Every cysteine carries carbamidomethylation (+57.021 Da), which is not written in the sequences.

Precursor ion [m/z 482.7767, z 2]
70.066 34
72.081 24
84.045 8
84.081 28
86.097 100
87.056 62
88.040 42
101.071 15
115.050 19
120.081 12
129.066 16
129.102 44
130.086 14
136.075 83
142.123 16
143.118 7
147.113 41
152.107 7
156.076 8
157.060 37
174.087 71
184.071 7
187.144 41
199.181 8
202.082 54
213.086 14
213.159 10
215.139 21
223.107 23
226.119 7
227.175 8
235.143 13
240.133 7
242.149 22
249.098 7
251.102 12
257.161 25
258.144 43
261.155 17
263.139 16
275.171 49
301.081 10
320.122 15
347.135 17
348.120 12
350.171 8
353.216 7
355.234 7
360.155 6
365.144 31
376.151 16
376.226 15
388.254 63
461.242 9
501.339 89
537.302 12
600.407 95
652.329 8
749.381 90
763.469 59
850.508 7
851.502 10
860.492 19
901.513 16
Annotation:
72.081 → immonium V
84.045 → immonium Q-NH3
84.081 → immonium K-NH3
86.097 → immonium L/I
87.056 → a1
101.071 → immonium Q
129.102 → y1-H2O
130.086 → y1-NH3
136.075 → immonium Y
147.113 → y1
174.087 → a2
184.071 → b2-H2O
199.181 → II-CO internal
202.082 → b2
213.159 → VI internal
223.107 → SY-CO internal
227.175 → II internal
235.143 → YV-CO internal
242.149 → IQ internal
251.102 → SY internal
257.161 → y2-H2O
258.144 → y2-NH3
263.139 → YV internal
275.171 → y2
347.135 → b3-H2O
348.120 → b3-NH3
350.171 → SYV internal
355.234 → IIQ internal
365.144 → b3
388.254 → y3
501.339 → y4
600.407 → y5
763.469 → y6
850.508 → y7
Possible sequences:
* NSYVIIQK (0.99)
Molecular formula: C44H73N11O13; Mass error: -0.1 ppm; Backbone bonds with an ion: 7 of 7; Taxon: Flavobacterium johnsoniae; Precursor neutral mass: 963.539 Da; Order taken from the database: none

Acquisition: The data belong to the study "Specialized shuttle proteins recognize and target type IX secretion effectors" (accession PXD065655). Taxon: Flavobacterium johnsoniae. Cells cross-linked with DSSO, lysed in DDM, anti-GFP agarose pull-down, short SDS-PAGE stacking, in-gel trypsin digest; nanoLC C18 50 cm, Q Exactive Plus, data-dependent top-10 HCD, label-free quantification. Experimental condition: strain: CJ1827 (streptomycin-resistant derivative of ATCC 17061); material: cell lysate; medium: Casitone Yeast Extract (CYE); extract: anti-GFP co-immunoprecipitation after DSSO cross-linking. The digesting enzyme was trypsin. For these measurements the instrument was Q Exactive Plus. The software merged each recognised isotope cluster into one peak at charge 1.